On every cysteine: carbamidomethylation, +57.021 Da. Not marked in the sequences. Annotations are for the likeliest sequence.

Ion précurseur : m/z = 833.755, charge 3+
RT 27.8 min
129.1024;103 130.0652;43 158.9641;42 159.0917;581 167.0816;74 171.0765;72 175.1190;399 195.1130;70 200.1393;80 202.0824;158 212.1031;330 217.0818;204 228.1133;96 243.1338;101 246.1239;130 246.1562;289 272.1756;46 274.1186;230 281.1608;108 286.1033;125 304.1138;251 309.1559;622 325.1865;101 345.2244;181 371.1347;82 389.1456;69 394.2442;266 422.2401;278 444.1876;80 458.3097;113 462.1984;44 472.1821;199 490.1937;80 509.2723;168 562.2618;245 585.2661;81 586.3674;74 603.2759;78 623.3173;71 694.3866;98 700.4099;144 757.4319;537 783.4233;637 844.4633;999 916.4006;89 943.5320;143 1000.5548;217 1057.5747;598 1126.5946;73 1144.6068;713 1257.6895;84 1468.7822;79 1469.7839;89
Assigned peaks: y1 175.1190 | y2 246.1562 | y3 345.2244 | y4 458.3097 | y5 586.3674 | y6 700.4099 | y7 757.4319 | y8 844.4633 | y9 943.5320 | y10 1000.5548 | y11 1057.5747 | y12 1144.6068 | y13 1257.6895 | y15 1468.7822 | y16²⁺ 783.4233 | b2 217.0818 | b3 304.1138 | b4 490.1937 | b5 603.2759 | y12-H2O 1126.5946 | b3-H2O 286.1033 | b4-H2O 472.1821 | b5-H2O 585.2661 | b8-H2O 916.4006 | a4 462.1984 | PP internal 195.1130 | SGG internal 202.0824 | PN internal 212.1031 | LE internal 243.1338 | SW-CO internal 246.1239 | SW internal 274.1186 | PPN internal 309.1559 | PNI internal 325.1865 | DSW-H2O internal 371.1347 | DSW internal 389.1456 | PPNI internal 422.2401 | PPNIS internal 509.2723 | imm W 159.0917 | y15+i 1469.7839
Peptide call: TDSWLETTPPNISGGVSGNQLVAR
Match probability: 99%
Chemical formula: C107H171N31O38
Calculated monoisotopic mass: 2498.2401 Da
Bonds covered: 19 of 23
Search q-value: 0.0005

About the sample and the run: Peptides were produced with trypsin as the protease. Mass spectrometer used: Q Exactive.